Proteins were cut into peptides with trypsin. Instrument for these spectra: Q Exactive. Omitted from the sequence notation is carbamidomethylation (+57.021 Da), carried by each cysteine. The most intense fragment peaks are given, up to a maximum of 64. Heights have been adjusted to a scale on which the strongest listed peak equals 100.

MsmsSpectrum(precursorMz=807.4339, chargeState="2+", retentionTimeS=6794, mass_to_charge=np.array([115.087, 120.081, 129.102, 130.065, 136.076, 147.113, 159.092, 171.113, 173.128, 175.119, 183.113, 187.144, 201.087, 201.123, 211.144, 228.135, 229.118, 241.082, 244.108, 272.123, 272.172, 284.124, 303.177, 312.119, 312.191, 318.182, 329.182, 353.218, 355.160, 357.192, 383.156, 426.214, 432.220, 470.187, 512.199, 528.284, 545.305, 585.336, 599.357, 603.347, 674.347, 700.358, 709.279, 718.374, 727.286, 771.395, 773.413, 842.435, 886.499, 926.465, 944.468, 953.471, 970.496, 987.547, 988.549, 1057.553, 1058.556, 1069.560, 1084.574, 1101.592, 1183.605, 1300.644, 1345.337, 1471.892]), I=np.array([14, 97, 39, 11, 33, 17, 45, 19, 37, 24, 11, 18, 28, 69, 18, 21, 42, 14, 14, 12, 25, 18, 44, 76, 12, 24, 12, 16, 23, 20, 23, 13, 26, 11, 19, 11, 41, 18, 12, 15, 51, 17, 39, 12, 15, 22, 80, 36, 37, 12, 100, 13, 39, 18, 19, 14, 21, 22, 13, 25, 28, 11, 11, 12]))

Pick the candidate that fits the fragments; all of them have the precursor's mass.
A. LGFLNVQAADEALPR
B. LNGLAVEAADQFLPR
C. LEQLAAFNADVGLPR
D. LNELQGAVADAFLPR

LGFLNVQAADEALPR (A). Matched b and y fragment ions: 12 for A, 3 for B, 3 for C and 4 for D.

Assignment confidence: 99%
What each peak is: {"y1": 175.119, "y2": 272.172, "y5": 585.336, "y6": 700.358, "y7": 771.395, "y8": 842.435, "y9": 970.496, "y10": 1069.560, "y11": 1183.605, "b2": 171.113, "b3": 318.182, "b5": 545.305, "y9-NH3": 953.471, "b5-NH3": 528.284, "GFLN internal": 432.220, "F immonium": 120.081}